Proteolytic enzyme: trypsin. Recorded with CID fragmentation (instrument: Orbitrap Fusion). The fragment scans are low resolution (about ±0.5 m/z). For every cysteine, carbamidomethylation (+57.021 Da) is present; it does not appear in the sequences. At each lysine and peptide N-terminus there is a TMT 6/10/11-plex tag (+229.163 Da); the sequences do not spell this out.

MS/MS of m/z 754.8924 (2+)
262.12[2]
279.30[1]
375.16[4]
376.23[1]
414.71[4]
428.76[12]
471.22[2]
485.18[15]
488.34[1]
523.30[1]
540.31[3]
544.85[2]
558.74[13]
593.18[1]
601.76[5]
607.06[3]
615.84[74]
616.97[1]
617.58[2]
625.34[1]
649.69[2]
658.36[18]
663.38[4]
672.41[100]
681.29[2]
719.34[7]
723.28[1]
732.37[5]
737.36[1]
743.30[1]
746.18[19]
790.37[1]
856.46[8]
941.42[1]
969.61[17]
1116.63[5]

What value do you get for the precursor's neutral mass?
1507.770 Da. Working: subtract the proton mass 1.00728 from the m/z, then multiply by 2.

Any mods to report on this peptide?
No, there is none to report.

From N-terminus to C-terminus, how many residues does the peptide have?
10 amino acid residues.

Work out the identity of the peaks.
| m/z | ion |
|---|---|
| 262.12 | y2-NH3 |
| 279.30 | y2 |
| 375.16 | y3-H2O |
| 428.76 | b5²⁺ |
| 485.18 | b6²⁺ |
| 540.31 | y4 |
| 558.74 | b7²⁺ |
| 615.84 | b8²⁺ |
| 663.38 | b9-H2O²⁺ |
| 672.41 | b9²⁺ |
| 719.34 | b4 |
| 746.18 | precursor-H2O²⁺ |
| 856.46 | b5 |
| 969.61 | b6 |
| 1116.63 | b7 |

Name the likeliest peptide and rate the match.
LTCDHIFNLF
Assignment confidence: 99%
Runners-up: none close

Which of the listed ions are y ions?
y2 and y4.

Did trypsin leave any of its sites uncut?
No site was missed.